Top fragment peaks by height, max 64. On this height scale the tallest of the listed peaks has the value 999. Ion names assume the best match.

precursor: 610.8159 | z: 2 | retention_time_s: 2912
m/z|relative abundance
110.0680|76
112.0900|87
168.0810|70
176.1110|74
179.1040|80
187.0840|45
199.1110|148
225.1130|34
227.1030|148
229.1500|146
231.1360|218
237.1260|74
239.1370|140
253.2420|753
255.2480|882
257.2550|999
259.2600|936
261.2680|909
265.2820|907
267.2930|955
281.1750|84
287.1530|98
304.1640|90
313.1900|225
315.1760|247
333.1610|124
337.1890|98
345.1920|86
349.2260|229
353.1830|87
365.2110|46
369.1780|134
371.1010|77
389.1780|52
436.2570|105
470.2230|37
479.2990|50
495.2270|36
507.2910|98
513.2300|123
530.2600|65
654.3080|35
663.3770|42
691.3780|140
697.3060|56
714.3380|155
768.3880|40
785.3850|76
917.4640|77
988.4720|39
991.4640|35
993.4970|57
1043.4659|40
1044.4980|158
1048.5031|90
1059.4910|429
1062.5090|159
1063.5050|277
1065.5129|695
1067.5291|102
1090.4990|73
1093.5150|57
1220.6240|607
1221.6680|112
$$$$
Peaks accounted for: 1220.6240 [p], 714.3380 [y6], 691.3780 [b4], 513.2300 [y4-NH3], 436.2570 [b1], 507.2910 [b2], 304.1640 [y2], 917.4640 [b6], 785.3850 [y7], 530.2600 [y4], 697.3060 [y6-NH3], 479.2990 [a2]
Candidate: [+304.2071]-MAPSPEER - 90%
Calculated monoisotopic mass: 1219.6192 Da; Explained intensity: 12%; Bonds covered: 4 of 7; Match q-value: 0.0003; Neutral mass: 1219.617 Da

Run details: Species: Cricetulus griseus. Proteolysis was carried out with trypsin. Analysis was carried out on timsTOF Pro.